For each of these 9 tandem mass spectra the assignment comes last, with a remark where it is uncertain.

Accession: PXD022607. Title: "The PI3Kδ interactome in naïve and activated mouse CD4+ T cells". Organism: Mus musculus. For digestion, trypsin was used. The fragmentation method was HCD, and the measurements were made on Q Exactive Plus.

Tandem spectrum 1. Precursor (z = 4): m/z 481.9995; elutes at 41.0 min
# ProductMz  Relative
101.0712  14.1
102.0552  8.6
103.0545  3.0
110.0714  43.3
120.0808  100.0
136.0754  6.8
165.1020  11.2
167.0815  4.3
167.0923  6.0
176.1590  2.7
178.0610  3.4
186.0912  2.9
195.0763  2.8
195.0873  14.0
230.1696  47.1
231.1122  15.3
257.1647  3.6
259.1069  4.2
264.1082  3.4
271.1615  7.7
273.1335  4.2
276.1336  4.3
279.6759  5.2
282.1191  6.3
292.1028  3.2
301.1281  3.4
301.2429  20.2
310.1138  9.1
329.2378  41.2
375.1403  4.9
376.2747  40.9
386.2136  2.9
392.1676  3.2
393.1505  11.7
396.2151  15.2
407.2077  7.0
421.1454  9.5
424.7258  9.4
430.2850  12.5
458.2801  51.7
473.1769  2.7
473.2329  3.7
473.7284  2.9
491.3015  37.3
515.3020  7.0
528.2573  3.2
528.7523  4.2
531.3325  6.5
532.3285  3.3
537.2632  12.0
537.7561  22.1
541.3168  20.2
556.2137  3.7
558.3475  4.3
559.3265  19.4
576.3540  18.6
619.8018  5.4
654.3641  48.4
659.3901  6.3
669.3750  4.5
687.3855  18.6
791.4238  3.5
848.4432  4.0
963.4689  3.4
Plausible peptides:
  [+229.1629]-VETQFQN[+0.9840]GHYDK[+229.1629] - near certain, 98%
PTMs: a TMT 6/10/11-plex tag on the N-terminus, deamidation on N7 and a TMT 6/10/11-plex tag on K12; Precursor mass error: -2.3 ppm; Bond coverage: 10 of 11; Protein: Acetyl-CoA carboxylase 1 (Acaca, Q5SWU9)
What each peak is:
376.2747 → y1
491.3015 → y2
654.3641 → y3
791.4238 → y4
396.2151 → y4^2
848.4432 → y5
424.7258 → y5^2
963.4689 → y6
619.8018 → y8^2
329.2378 → b1
458.2801 → b2
559.3265 → b3
687.3855 → b4
473.2329 → y6-H2O^2
473.7284 → y6-NH3^2
537.2632 → y7-H2O^2
537.7561 → y7-NH3^2
541.3168 → b3-H2O
669.3750 → b4-H2O
301.2429 → a1
430.2850 → a2
531.3325 → a3
659.3901 → a4
167.0923 → internal GH-CO
195.0873 → internal GH
273.1335 → internal HY-CO
276.1336 → internal QF
301.1281 → internal HY
310.1138 → internal N[+0.9840]GH
473.1769 → internal N[+0.9840]GHY
101.0712 → immonium Q
102.0552 → immonium E
110.0714 → immonium H
120.0808 → immonium F
136.0754 → immonium Y
230.1696 → cleaved tag

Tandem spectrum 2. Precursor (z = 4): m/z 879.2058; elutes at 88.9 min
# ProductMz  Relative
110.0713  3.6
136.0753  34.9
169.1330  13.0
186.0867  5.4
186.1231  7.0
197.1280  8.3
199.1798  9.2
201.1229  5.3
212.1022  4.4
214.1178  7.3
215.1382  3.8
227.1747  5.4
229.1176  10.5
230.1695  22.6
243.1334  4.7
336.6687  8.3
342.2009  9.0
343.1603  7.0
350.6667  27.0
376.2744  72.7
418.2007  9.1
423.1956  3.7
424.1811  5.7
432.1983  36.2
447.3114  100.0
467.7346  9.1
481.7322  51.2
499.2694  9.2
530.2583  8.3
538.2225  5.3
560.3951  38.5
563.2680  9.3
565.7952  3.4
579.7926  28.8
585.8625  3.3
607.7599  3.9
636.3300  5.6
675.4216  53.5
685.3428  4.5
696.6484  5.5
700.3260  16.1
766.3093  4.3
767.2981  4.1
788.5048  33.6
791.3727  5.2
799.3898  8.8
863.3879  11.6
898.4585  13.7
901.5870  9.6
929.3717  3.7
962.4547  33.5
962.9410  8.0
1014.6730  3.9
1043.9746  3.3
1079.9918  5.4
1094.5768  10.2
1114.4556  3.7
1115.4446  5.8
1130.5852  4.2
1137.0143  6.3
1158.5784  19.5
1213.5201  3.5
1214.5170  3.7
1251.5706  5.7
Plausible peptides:
  [+229.1629]-M[+15.9949]ADHYVPVPGGPN[+0.9840]NNNYANVELILDIAK[+229.1629] - toss-up, 50%
  [+229.1629]-M[+15.9949]ADHYVPVPGGPNNN[+0.9840]NYANVELILDIAK[+229.1629] - long shot, 15%
  [+229.1629]-M[+15.9949]ADHYVPVPGGPNN[+0.9840]NNYANVELILDIAK[+229.1629] - long shot, 15%
  [+229.1629]-M[+15.9949]ADHYVPVPGGPNNNN[+0.9840]YANVELILDIAK[+229.1629] - long shot, 10%
The fragments leave the site open.
Protein: Acetyl-CoA carboxylase 1 (Acaca, Q5SWU9)
What each peak is under the best match:
376.2744 → y1
447.3114 → y2
560.3951 → y3
675.4216 → y4
788.5048 → y5
901.5870 → y6
1014.6730 → y7
563.2680 → b3
700.3260 → b4
350.6667 → b4^2
863.3879 → b5
432.1983 → b5^2
962.4547 → b6
481.7322 → b6^2
530.2583 → b7^2
1158.5784 → b8
579.7926 → b8^2
685.3428 → b11^2
791.3727 → b13^2
1043.9746 → b17^2
499.2694 → b3-CH4SO
636.3300 → b4-CH4SO
799.3898 → b5-CH4SO
423.1956 → b5-H2O^2
898.4585 → b6-CH4SO
1094.5768 → b8-CH4SO
1130.5852 → a8
169.1330 → internal VP-CO
186.0867 → internal AN
186.1231 → internal NV-CO
197.1280 → internal VP
199.1798 → internal LI-CO
201.1229 → internal VE-CO
212.1022 → internal PGG
214.1178 → internal NV
215.1382 → internal EL-CO
227.1747 → internal LI
229.1176 → internal VE
243.1334 → internal EL
342.2009 → internal VEL
343.1603 → internal NVE
424.1811 → internal PGGPN[+0.9840]
538.2225 → internal PGGPN[+0.9840]N
110.0713 → immonium H
136.0753 → immonium Y
230.1695 → cleaved tag

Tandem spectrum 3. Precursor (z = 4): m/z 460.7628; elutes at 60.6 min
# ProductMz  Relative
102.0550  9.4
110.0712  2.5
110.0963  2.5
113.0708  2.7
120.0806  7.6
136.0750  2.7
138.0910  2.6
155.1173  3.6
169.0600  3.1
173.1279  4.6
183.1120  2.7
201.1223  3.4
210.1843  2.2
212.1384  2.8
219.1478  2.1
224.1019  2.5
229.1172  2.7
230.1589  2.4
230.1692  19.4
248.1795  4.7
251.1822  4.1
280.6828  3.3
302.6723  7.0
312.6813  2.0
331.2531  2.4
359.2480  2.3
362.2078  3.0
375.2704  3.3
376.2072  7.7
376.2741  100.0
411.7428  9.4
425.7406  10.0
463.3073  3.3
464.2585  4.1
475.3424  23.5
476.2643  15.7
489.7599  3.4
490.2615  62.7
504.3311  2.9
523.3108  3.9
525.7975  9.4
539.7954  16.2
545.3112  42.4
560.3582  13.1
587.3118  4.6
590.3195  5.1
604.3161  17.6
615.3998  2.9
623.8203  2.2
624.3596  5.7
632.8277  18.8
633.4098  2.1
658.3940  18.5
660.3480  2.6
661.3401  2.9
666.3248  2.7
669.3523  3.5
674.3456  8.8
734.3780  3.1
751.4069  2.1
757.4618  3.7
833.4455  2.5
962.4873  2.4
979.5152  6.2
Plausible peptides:
  [+229.1629]-RW[+31.9898]FVEVEGTVK[+229.1629] - very likely, 90%
PTMs: a TMT 6/10/11-plex tag on the N-terminus, dioxidation on W2 and a TMT 6/10/11-plex tag on K11; Precursor mass error: -4.1 ppm; Bond coverage: 9 of 10; Protein: Acetyl-CoA carboxylase 1 (Acaca, Q5SWU9)
What each peak is:
376.2741 → y1
475.3424 → y2
633.4098 → y4
302.6723 → b2^2
751.4069 → b3
376.2072 → b3^2
425.7406 → b4^2
979.5152 → b5
490.2615 → b5^2
539.7954 → b6^2
604.3161 → b7^2
632.8277 → b8^2
359.2480 → y1-NH3
615.3998 → y4-H2O
587.3118 → b2-NH3
734.3780 → b3-NH3
833.4455 → b4-NH3
962.4873 → b5-NH3
623.8203 → b8-H2O^2
674.3456 → b9-H2O^2
173.1279 → internal TV-CO
183.1120 → internal TV-H2O
201.1223 → internal TV
229.1172 → internal VE
102.0550 → immonium E
120.0806 → immonium F
230.1692 → cleaved tag

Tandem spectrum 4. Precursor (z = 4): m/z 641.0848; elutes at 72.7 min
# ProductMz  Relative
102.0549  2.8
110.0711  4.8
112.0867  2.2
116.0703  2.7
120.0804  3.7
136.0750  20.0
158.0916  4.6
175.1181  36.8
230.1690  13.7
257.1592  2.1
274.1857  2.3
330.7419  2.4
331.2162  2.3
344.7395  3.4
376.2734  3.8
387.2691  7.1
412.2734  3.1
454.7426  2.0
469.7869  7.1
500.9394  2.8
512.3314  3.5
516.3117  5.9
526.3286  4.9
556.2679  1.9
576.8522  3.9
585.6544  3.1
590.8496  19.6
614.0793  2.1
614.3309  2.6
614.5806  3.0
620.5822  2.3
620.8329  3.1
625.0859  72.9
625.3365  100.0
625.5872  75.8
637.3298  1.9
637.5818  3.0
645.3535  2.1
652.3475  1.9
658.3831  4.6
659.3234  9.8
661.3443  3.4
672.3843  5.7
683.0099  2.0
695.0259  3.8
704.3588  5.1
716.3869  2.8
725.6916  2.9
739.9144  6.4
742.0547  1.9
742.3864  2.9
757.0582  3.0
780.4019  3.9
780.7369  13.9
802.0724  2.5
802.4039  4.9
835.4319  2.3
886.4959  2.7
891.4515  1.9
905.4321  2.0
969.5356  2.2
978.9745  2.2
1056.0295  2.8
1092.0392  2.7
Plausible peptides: no peptide assigned

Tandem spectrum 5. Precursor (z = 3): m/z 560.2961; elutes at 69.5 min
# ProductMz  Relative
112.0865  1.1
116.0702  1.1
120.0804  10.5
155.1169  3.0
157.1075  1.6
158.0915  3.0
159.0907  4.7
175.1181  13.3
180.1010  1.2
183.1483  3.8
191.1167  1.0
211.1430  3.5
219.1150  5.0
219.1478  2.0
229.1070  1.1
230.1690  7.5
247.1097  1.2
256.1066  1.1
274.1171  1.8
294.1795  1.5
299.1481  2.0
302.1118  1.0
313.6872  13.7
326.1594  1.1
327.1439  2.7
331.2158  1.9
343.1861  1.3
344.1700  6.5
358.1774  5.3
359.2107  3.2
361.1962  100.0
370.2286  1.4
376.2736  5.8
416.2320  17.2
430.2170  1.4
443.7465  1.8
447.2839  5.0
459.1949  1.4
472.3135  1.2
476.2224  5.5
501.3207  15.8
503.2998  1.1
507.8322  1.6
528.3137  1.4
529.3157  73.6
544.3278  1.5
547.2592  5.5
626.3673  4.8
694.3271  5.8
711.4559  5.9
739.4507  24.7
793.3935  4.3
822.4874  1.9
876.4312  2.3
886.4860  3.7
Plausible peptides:
  [+229.1629]-EGLPLM[+15.9949]VFAN[+0.9840]WR - near certain, 99%
PTMs: a TMT 6/10/11-plex tag on the N-terminus, oxidation on M6 and deamidation on N10; Precursor mass error: -5.2 ppm; Bond coverage: 11 of 11; Protein: Acetyl-CoA carboxylase 1 (Acaca, Q5SWU9)
What each peak is:
175.1181 → y1
361.1962 → y2
476.2224 → y3
547.2592 → y4
694.3271 → y5
793.3935 → y6
359.2107 → b1
416.2320 → b2
529.3157 → b3
626.3673 → b4
739.4507 → b5
886.4860 → b6
157.1075 → y1-H2O
158.0915 → y1-NH3
343.1861 → y2-H2O
344.1700 → y2-NH3
459.1949 → y3-NH3
876.4312 → y7-CH4SO
822.4874 → b6-CH4SO
331.2158 → a1
501.3207 → a3
711.4559 → a5
183.1483 → internal LP-CO
211.1430 → internal LP
219.1150 → internal M[+15.9949]V-CO
247.1097 → internal M[+15.9949]V
274.1171 → internal N[+0.9840]W-CO
302.1118 → internal N[+0.9840]W
358.1774 → internal PLM[+15.9949]
112.0865 → immonium R-NH3
120.0804 → immonium F
159.0907 → immonium W
230.1690 → cleaved tag

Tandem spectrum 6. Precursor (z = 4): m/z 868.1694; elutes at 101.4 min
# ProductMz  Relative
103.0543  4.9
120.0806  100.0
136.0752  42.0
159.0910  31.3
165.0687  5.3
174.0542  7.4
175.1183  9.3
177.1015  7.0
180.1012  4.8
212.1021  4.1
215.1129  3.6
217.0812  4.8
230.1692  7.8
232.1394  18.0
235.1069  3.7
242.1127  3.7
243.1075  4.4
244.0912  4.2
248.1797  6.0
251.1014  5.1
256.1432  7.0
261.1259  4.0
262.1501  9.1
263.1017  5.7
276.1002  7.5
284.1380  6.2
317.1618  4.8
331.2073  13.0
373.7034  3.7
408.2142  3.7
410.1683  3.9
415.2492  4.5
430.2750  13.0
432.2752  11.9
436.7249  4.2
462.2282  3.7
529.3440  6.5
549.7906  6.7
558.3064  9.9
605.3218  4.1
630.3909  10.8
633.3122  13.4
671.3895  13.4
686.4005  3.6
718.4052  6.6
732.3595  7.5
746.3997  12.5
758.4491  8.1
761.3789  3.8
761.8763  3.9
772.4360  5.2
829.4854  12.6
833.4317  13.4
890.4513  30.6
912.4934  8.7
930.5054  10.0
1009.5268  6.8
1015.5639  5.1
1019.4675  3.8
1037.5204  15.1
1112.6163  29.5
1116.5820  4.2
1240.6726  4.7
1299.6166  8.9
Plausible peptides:
  [+229.1629]-GQW[+31.9898]LSGFFDYGSFSEIM[+15.9949]QPWAQTVVVGR - very likely, 90%
PTMs: a TMT 6/10/11-plex tag on the N-terminus, dioxidation on W3 and oxidation on M17; Precursor mass error: -4.8 ppm; Bond coverage: 18 of 27; Protein: Acetyl-CoA carboxylase 1 (Acaca, Q5SWU9)
What each peak is:
175.1183 → y1
232.1394 → y2
331.2073 → y3
430.2750 → y4
529.3440 → y5
630.3909 → y6
758.4491 → y7
829.4854 → y8
1015.5639 → y9
1112.6163 → y10
1240.6726 → y11
415.2492 → b2
633.3122 → b3
746.3997 → b4
833.4317 → b5
890.4513 → b6
1037.5204 → b7
1299.6166 → b9
215.1129 → y2-NH3
605.3218 → a3
718.4052 → a4
1009.5268 → a7
217.0812 → internal SE
235.1069 → internal SF
256.1432 → internal PW-CO
261.1259 → internal IM[+15.9949]
263.1017 → internal FD
276.1002 → internal M[+15.9949]Q
284.1380 → internal PW
410.1683 → internal FFD
120.0806 → immonium F
136.0752 → immonium Y
159.0910 → immonium W
230.1692 → cleaved tag

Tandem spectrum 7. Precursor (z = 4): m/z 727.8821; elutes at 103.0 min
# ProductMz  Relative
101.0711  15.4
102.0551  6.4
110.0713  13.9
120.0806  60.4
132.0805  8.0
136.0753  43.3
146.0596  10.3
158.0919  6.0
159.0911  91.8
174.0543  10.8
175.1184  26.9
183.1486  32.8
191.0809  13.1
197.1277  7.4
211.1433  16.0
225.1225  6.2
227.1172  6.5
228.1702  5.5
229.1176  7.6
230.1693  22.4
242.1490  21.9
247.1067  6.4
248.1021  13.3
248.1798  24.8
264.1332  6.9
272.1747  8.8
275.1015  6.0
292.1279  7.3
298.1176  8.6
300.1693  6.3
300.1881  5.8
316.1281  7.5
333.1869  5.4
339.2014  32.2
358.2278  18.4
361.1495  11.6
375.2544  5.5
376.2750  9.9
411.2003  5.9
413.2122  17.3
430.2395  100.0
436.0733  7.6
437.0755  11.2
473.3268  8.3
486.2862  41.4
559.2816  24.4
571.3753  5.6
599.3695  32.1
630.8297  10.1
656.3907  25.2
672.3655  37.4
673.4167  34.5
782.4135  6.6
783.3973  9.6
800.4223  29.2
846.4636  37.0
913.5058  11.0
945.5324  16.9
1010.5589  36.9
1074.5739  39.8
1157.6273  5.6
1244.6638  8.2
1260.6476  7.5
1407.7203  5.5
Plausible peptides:
  [+229.1629]-QQLGW[+3.9949]VEWLQYSFPLQLEPSAR - very likely, 90%
PTMs: a TMT 6/10/11-plex tag on the N-terminus and oxidation to kynurenine on W5; Precursor mass error: -4.4 ppm; Bond coverage: 19 of 21
What each peak is:
175.1184 → y1
333.1869 → y3
430.2395 → y4
559.2816 → y5
672.3655 → y6
800.4223 → y7
913.5058 → y8
1010.5589 → y9
1157.6273 → y10
1244.6638 → y11
1407.7203 → y12
358.2278 → b1
486.2862 → b2
599.3695 → b3
656.3907 → b4
846.4636 → b5
945.5324 → b6
1074.5739 → b7
1260.6476 → b8
158.0919 → y1-NH3
413.2122 → y4-NH3
782.4135 → y7-H2O
783.3973 → y7-NH3
571.3753 → a3
183.1486 → internal PL-CO
211.1433 → internal PL
229.1176 → internal VE
242.1490 → internal QL
248.1021 → internal GW[+3.9949]
264.1332 → internal QY-CO
272.1747 → internal WL-CO
292.1279 → internal QY
298.1176 → internal EW-H2O
300.1693 → internal WL
316.1281 → internal EW
339.2014 → internal PLQ
101.0711 → immonium Q
102.0551 → immonium E
120.0806 → immonium F
136.0753 → immonium Y
159.0911 → immonium W
230.1693 → cleaved tag

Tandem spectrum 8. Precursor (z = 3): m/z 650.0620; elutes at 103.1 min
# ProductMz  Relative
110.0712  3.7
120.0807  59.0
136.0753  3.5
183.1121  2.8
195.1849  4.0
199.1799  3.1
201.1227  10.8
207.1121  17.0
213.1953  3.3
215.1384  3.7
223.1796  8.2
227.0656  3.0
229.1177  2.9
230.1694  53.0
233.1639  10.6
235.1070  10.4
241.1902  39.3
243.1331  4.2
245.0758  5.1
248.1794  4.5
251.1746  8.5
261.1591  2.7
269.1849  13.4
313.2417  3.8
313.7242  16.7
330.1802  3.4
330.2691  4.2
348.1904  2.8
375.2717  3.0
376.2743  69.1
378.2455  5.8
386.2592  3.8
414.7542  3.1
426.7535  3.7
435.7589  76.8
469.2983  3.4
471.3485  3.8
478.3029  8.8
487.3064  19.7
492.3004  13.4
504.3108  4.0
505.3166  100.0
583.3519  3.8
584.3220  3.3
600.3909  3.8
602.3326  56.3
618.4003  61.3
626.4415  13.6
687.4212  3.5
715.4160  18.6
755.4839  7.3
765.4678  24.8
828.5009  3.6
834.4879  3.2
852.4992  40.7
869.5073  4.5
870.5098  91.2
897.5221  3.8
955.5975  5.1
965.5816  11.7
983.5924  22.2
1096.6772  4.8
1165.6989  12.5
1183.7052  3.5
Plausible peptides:
  [+229.1629]-ILK[+42.0106]EDILSFLEK[+229.1629] - very likely, 90%
PTMs: a TMT 6/10/11-plex tag on the N-terminus, acetylation on K3 and a TMT 6/10/11-plex tag on K12; Precursor mass error: -2.9 ppm; Bond coverage: 9 of 11; Protein: Lipoamide acyltransferase component of branched-chain alpha-keto acid dehydrogenase complex, mitochondrial (Dbt, P53395)
What each peak is:
376.2743 → y1
505.3166 → y2
618.4003 → y3
765.4678 → y4
852.4992 → y5
426.7535 → y5^2
965.5816 → y6
626.4415 → b3
313.7242 → b3^2
755.4839 → b4
378.2455 → b4^2
870.5098 → b5
435.7589 → b5^2
983.5924 → b6
492.3004 → b6^2
1096.6772 → b7
1183.7052 → b8
487.3064 → y2-H2O
600.3909 → y3-H2O
834.4879 → y5-H2O
1165.6989 → b8-H2O
583.3519 → b8-H2O^2
955.5975 → a6
183.1121 → internal LS-H2O
201.1227 → internal LS
207.1121 → internal SF-CO
215.1384 → internal LE-CO
227.0656 → internal ED-H2O
229.1177 → internal DI
233.1639 → internal FL-CO
235.1070 → internal SF
243.1331 → internal LE
245.0758 → internal ED
261.1591 → internal FL
330.1802 → internal LSF-H2O
348.1904 → internal LSF
120.0807 → immonium F
230.1694 → cleaved tag

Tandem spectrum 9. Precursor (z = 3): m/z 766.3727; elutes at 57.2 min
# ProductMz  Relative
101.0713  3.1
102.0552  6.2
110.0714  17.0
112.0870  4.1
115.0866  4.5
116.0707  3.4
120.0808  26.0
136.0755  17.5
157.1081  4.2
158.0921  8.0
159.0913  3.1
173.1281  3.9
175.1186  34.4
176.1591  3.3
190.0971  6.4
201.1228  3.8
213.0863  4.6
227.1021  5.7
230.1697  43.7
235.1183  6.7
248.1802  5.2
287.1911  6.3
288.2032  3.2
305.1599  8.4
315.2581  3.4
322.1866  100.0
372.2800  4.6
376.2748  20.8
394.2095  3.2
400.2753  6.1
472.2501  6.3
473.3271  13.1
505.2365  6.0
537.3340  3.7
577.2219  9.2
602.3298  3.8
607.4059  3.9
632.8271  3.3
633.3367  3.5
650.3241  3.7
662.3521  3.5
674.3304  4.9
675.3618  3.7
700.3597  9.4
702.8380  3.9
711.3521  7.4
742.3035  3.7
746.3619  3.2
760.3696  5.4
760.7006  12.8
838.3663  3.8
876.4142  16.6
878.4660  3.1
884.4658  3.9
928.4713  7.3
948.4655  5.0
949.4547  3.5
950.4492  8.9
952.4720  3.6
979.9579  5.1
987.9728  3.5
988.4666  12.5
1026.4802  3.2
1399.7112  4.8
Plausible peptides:
  [+229.1629]-GLHEFDSLRDPEVNDFR plus a sodium ion in place of a proton (+21.982 Da), site not determined - very likely, 90%
What each peak is:
175.1186 → y1
322.1866 → y2
650.3241 → y5
287.1911 → b1
400.2753 → b2
537.3340 → b3
928.4713 → b6
1399.7112 → b10
700.3597 → b10^2
988.4666 → b15^2
157.1081 → y1-H2O
158.0921 → y1-NH3
305.1599 → y2-NH3
979.9579 → b15-NH3^2
372.2800 → a2
760.3696 → parent-H2O^3
760.7006 → parent-NH3^3
173.1281 → internal SL-CO
201.1228 → internal SL
213.0863 → internal DP
472.2501 → internal DSLR
577.2219 → internal PE[+21.9819]VND
102.0552 → immonium E
110.0714 → immonium H
112.0870 → immonium R-NH3
120.0808 → immonium F
230.1697 → cleaved tag